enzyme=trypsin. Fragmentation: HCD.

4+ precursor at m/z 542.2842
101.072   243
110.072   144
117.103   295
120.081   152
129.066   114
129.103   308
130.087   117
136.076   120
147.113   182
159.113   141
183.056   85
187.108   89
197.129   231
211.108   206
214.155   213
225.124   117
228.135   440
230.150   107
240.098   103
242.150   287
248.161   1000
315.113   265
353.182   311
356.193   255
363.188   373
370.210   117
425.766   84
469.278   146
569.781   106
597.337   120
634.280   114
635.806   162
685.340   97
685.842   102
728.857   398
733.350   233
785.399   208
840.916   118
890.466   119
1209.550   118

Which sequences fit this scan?
  VQQLQISVDQHGDNLKN[Deamidated]TK [98%]

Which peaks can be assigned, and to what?
* 147.11 = y1+
* 248.16 = y2+
* 363.19 = y3+
* 890.47 = y8+
* 635.81 = y11++
* 685.34 = y12++
* 728.86 = y13++
* 785.40 = y14++
* 228.14 = b2+
* 356.19 = b3+
* 469.28 = b4+
* 597.34 = b5+
* 129.10 = y1-H2O+
* 130.09 = y1-NH3+
* 230.15 = y2-H2O+
* 569.78 = y10-NH3++
* 840.92 = y15-NH3++
* 211.11 = b2-NH3+
* 159.11 = SV-CO internal
* 187.11 = SV internal
* 214.16 = QL-CO internal
* 242.15 = QL internal
* 370.21 = QQL internal
* 101.07 = immonium Q
* 110.07 = immonium H
* 685.84 = y12++ isotope

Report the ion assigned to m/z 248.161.
The peak at m/z 248.161 is y2+: the last 2 residues (TK), charge 1+.

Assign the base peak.
At m/z 248.161 the ion is y2+, which denotes the last 2 residues (TK), charge 1+.

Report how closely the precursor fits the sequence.
A theoretical m/z of 542.2842 puts the error at 0.0 ppm.

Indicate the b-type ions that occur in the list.
b2, b3, b4 and b5.